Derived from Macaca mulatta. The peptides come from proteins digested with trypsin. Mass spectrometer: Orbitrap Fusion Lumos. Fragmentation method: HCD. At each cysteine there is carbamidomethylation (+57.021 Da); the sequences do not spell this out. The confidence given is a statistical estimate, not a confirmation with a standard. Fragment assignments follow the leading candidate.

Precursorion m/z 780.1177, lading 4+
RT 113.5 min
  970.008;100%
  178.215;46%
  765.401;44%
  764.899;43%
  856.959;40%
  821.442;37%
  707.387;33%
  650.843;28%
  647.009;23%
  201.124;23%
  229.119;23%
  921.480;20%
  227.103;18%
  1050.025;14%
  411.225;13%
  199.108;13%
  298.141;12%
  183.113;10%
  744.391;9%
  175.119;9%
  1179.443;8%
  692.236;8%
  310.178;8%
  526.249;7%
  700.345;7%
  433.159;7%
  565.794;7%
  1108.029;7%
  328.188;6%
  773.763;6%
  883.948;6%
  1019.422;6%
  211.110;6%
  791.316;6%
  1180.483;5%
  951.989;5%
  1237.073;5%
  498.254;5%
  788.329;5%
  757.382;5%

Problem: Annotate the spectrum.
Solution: y1 at 175.119, int. PE-CO at 199.108, a2 at 201.124, b2-H2O at 211.110, int. PE at 227.103, b2 at 229.119, int. PEA at 298.141, b3-H2O at 310.178, b3 at 328.188, b4-H2O at 411.225, int. TSED at 433.159, b5-H2O at 498.254, int. PEAID at 526.249, y9(2+) at 565.794, y17(3+) at 647.009, y11(2+) at 650.843, y18(3+) at 700.345, y12(2+) at 707.387, y5 at 744.391, y13(2+) at 764.899, y13(2+) isotope at 765.401, y14(2+) at 821.442, y15(2+) at 856.959, y16(2+) at 921.480, y17(2+) at 970.008, b10 at 1019.422, y18(2+) at 1050.025, b11 at 1179.443, y22(2+) at 1237.073

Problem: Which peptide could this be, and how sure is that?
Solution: EVVTSEDGSDCPEAIDLGIGTLDEFRHR (almost certain)

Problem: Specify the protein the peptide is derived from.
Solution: Fibrinogen alpha chain (EGK_16176, G7MS63), residues 465 to 492 (other genes whose proteins hold it: 2).

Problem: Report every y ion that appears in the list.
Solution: y1, y5, y9, y11, y12, y13, y14, y15, y16, y17, y18 and y22.